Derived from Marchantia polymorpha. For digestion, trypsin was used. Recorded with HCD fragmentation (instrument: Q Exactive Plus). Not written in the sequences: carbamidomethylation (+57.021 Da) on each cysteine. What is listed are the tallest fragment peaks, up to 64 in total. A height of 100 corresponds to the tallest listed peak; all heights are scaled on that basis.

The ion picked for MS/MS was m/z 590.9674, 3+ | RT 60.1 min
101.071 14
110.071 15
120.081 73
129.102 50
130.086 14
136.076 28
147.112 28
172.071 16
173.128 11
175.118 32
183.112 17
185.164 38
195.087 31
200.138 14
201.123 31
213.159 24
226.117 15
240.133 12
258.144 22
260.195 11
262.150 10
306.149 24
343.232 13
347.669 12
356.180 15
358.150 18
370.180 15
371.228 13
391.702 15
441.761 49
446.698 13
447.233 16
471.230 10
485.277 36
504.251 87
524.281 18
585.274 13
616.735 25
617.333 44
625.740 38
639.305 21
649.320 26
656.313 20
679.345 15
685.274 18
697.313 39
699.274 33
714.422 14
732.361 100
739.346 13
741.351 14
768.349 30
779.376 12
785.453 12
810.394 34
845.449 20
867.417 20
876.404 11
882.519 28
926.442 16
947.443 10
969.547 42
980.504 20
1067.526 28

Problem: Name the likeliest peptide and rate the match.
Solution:
1. GNNKPGPNFIDIGSANR | confident

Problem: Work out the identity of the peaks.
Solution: 120.081 = immonium F, 172.071 = b2, 175.118 = y1, 240.133 = int IGS-H2O, 258.144 = int IGS, 447.233 = y4, 504.251 = y5, 617.333 = y6, 679.345 = y13++, 732.361 = y7, 779.376 = b8, 845.449 = y8, 926.442 = b9

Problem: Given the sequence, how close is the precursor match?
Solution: Calculated m/z 590.9676 implies an error of -0.3 ppm.

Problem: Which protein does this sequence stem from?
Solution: SUI1 domain-containing protein (MARPO_0055s0060, A0A2R6WVD0), residues 40 to 56.